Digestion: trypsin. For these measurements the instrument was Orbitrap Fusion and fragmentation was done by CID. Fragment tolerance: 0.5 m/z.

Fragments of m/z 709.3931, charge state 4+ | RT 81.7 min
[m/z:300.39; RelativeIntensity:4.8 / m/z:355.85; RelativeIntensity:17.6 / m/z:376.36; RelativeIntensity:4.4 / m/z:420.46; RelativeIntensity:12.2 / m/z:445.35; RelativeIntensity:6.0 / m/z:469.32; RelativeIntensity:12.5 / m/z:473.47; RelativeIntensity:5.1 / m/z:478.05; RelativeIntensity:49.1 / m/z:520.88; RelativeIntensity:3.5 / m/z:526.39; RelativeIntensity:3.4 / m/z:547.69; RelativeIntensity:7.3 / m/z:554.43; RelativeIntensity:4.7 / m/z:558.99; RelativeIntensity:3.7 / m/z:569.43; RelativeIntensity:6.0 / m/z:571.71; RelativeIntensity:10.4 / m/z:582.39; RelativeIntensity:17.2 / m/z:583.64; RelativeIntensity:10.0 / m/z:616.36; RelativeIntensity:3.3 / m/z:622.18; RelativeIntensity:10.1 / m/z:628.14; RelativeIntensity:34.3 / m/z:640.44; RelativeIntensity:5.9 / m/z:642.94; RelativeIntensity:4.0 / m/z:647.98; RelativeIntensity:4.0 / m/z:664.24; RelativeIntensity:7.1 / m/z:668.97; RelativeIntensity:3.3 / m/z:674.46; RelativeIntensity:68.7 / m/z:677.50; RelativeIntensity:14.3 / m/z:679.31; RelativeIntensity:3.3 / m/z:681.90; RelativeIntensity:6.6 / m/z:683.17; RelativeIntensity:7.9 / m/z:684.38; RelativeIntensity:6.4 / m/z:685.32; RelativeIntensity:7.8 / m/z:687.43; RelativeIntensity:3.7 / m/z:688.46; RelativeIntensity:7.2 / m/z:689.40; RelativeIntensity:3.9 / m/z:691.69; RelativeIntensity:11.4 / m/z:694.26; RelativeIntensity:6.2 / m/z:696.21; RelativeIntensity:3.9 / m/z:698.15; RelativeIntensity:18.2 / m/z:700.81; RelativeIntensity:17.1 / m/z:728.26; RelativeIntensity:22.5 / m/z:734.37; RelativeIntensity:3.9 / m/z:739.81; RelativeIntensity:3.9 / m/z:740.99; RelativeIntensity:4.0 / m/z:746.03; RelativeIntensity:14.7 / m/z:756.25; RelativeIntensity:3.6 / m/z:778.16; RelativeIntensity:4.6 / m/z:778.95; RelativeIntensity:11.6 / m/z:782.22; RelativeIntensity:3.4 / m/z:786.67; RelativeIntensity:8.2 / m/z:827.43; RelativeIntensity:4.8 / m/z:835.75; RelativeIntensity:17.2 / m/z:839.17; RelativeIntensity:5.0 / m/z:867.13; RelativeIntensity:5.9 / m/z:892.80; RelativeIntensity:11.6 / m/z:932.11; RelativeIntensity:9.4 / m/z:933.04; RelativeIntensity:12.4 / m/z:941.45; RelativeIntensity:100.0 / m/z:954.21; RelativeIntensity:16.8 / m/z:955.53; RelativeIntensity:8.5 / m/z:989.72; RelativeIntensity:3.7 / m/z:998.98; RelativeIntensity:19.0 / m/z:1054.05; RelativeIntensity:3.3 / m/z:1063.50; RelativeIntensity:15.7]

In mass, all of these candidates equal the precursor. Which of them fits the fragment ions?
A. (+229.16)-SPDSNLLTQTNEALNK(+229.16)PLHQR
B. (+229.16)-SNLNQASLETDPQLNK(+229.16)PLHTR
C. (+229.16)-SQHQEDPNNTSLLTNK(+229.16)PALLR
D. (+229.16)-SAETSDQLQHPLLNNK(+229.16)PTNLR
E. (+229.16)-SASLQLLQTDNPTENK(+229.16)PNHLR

Option C, (+229.16)-SQHQEDPNNTSLLTNK(+229.16)PALLR.

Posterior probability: 0.99
Fragment ions:
| m/z | ion |
|---|---|
| 355.85 | b4^2 |
| 420.46 | b5^2 |
| 445.35 | b2 |
| 478.05 | b6^2 |
| 569.43 | y5 |
| 571.71 | y8^2 |
| 582.39 | b3 |
| 628.14 | y9^2 or y15^3 |
| 728.26 | y11^2 |
| 734.37 | b11^2 |
| 778.95 | y12^2 |
| 835.75 | y13^2 |
| 892.80 | y14^2 |
| 932.11 | y15-H2O^2 |
| 941.45 | y15^2 |
| 998.98 | y16^2 |
| 1063.50 | y17^2 |